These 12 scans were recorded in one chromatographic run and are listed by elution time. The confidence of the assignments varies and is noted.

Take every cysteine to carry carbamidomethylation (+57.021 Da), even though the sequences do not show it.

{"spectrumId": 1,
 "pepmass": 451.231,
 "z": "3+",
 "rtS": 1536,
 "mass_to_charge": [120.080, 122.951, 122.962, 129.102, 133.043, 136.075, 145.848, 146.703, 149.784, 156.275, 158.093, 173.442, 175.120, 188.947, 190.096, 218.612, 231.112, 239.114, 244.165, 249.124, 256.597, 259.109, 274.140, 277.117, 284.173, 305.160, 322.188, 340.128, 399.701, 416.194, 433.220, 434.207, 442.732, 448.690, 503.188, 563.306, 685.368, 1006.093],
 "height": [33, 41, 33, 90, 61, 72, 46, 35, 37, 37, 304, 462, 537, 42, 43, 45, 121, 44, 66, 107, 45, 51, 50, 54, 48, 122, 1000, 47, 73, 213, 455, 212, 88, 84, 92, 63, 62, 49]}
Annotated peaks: none made
Possible sequences: no peptide assigned

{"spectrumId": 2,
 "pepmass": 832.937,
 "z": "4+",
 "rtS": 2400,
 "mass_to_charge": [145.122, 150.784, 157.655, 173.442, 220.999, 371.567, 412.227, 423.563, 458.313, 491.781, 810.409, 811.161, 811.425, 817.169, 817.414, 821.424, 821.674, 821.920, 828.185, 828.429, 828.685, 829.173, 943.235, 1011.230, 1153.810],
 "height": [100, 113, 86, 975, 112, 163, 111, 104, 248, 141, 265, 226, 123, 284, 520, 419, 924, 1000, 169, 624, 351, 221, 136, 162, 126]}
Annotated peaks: none made
Possible sequences: none found

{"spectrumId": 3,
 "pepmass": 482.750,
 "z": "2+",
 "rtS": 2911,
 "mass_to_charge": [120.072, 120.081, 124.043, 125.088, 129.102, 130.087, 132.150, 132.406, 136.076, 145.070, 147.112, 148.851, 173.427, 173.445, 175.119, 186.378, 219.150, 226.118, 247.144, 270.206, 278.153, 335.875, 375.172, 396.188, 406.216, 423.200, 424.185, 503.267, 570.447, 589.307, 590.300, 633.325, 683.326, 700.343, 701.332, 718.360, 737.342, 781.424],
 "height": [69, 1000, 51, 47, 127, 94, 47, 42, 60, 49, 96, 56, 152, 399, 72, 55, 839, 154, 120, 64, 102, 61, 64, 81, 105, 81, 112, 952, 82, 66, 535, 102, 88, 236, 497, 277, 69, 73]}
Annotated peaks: 147.112 y1 +K, 278.153 y2 +M, 406.216 y4 +GA, 503.267 y5 +P, 590.300 y6 +S, 718.360 y7 +Q, 247.144 b2 +FV, 129.102 y1-18, 130.087 y1-17, 700.343 y7-18, 701.332 y7-17, 219.150 a2, 226.118 int PGA, 120.081 imm F
Possible sequences: {"FVQSPGAMK": 0.98}

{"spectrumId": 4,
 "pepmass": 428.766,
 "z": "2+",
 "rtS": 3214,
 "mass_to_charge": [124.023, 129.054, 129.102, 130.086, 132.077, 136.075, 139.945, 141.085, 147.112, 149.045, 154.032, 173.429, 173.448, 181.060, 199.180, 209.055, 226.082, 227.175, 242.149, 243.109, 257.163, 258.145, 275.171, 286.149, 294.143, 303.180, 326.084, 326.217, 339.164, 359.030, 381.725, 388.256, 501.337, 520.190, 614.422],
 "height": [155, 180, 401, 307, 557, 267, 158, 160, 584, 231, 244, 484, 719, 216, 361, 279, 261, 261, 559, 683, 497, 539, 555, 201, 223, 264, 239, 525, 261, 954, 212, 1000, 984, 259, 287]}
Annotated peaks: 147.112 y1 +K, 275.171 y2 +Q, 388.256 y3 +L, 501.337 y4 +I, 614.422 y5 +L, 243.109 b2 +NQ, 129.102 y1-18, 130.086 y1-17, 258.145 y2-17, 226.082 b2-17, 339.164 b3-17
Possible sequences: {"NQLILQK": 0.95}

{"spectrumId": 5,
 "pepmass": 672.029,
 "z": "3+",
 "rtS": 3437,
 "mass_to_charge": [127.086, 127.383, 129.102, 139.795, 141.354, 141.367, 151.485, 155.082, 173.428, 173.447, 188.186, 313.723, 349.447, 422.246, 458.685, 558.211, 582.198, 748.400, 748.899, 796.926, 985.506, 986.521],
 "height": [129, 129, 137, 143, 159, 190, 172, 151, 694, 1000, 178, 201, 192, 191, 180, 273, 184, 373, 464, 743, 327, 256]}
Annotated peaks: 985.506 y10, 748.400 y15^2+, 796.926 y16^2+ +P, 155.082 b2 +GP, 422.246 b5 +GPL, 127.086 a2, 748.899 y15^2+ isotope
Possible sequences: {"GPGPLPPPTSKPTTGSGNPVR": 0.60}

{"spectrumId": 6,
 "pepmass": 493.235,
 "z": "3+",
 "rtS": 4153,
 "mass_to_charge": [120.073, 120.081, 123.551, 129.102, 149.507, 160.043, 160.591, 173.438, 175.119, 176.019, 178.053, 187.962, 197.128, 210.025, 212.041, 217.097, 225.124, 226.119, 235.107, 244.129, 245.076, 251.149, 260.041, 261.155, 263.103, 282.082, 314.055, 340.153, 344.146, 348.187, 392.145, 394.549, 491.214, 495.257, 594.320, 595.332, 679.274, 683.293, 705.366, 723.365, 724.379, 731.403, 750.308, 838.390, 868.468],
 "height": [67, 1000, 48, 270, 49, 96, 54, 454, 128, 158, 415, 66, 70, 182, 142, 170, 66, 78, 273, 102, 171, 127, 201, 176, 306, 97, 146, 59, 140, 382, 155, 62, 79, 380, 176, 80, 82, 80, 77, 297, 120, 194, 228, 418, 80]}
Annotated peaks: none made
Possible sequences: unknown
Part of the spectrum fits: FDEVFSNK [z=2] - 261.155 y2, 263.103 b2, 348.187 y3, 392.145 b3, 491.214 b4, 495.257 y4, 723.365 y6, 838.390 y7

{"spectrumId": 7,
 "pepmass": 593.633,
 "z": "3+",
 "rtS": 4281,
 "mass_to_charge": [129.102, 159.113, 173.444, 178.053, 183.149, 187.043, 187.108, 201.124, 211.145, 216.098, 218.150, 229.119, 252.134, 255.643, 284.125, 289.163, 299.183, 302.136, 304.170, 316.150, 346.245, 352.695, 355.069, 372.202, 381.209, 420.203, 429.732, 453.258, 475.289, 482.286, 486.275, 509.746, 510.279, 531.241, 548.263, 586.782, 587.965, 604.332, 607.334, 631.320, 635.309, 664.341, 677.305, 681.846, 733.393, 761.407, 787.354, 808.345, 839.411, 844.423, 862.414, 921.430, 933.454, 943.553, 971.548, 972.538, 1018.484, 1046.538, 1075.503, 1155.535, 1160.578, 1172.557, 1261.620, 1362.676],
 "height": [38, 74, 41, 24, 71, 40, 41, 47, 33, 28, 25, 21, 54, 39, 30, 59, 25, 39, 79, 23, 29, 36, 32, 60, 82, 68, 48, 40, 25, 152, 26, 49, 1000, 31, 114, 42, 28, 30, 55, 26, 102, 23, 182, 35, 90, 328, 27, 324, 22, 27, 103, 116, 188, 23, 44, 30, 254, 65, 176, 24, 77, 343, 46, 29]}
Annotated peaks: none made
Possible sequences: unknown

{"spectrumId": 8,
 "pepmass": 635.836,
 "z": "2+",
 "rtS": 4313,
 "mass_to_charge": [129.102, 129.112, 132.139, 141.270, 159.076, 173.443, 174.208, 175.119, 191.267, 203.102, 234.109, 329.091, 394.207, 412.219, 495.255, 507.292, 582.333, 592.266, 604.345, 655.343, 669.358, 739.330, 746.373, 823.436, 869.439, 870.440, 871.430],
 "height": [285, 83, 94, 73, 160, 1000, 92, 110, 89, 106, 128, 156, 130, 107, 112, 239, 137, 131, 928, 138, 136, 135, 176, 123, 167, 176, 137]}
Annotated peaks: 234.109 y3 +TGG, 746.373 y8, 412.219 b4, 823.436 b8, 394.207 b4-18, 507.292 b5-18, 604.345 b6-18
Possible sequences: {"EKGPLPNSLTTGG": 0.85}

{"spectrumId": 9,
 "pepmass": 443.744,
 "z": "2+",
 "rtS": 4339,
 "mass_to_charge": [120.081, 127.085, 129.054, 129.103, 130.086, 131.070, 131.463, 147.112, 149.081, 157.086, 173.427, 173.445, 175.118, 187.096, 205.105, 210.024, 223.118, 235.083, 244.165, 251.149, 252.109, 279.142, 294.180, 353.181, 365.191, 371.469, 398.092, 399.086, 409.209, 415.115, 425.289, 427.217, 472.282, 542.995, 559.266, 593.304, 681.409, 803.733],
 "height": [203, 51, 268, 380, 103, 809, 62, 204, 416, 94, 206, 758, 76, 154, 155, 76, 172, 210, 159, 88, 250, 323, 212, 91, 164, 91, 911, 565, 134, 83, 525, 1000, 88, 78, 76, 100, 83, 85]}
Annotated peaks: 147.112 y1 +K, 294.180 y2 +F, 251.149 b2 +LH, 365.191 b3 +N, 593.304 b5 +DL, 129.103 y1-18, 130.086 y1-17, 120.081 imm F
Possible sequences: {"LHNDLFK": 0.35, "NHVLEFK": 0.05}
The fragments do not clearly separate these candidates.

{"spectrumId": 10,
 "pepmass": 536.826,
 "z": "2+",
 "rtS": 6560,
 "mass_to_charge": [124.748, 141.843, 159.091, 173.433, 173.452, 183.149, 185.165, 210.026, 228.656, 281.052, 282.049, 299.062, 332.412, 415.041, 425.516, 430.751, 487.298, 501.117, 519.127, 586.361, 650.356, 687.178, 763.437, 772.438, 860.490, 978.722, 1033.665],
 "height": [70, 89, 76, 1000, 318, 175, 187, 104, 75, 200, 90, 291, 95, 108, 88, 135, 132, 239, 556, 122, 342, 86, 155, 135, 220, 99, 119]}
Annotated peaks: 650.356 y6, 763.437 y7 +L, 860.490 y8 +P, 430.751 y8^2+, 487.298 y9^2+ +L, 185.165 a2
Possible sequences: {"VLPLSLMATK": 0.90}

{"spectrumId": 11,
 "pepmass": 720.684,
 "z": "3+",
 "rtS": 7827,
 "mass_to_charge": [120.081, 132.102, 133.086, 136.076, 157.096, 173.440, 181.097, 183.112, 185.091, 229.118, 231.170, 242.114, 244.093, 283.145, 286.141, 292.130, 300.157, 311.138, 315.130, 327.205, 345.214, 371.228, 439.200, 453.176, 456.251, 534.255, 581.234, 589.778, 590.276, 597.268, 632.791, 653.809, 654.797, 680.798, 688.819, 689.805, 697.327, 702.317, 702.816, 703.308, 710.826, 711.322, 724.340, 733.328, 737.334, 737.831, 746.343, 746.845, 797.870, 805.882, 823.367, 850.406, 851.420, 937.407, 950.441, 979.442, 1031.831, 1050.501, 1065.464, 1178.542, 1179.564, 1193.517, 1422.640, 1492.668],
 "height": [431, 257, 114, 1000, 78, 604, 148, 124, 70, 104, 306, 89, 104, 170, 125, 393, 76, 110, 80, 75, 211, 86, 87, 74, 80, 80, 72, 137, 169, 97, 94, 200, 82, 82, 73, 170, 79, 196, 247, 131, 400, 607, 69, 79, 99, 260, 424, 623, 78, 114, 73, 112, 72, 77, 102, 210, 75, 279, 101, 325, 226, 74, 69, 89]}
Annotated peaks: none made
Possible sequences: no peptide assigned

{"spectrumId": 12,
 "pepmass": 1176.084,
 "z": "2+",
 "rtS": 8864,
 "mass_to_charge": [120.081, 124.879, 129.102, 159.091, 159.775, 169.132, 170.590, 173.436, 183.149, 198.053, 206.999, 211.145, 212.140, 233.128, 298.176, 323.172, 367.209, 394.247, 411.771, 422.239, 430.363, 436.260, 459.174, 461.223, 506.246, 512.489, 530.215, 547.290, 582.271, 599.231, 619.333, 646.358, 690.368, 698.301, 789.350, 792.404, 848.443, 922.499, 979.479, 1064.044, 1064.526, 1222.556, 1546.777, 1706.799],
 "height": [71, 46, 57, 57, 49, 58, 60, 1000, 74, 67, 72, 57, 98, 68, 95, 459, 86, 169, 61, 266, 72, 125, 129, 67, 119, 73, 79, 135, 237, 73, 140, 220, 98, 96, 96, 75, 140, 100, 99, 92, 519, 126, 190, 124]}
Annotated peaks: 506.246 y4, 619.333 y5 +L, 690.368 y6 +A, 848.443 y8 +GT, 979.479 y9 +M, 1222.556 y11 +DQ, 1064.044 y19^2+, 547.290 b5, 646.358 b6 +V, 129.102 y1-18, 323.172 int PPQ, 422.239 int PPQV, 436.260 int LPPQ, 582.271 int PPQVC
Possible sequences: {"[-17.0265]-QLPPQVCPLLDQMGTALEETK": 0.90}

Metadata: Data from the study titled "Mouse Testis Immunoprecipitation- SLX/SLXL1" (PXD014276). The sample under study is from Mus musculus. Sample details: material: testis lysate; treatment: SLX/SLXL1 antibody immunoprecipitation. Peptides were generated by digestion with trypsin. Peptides were fragmented with HCD.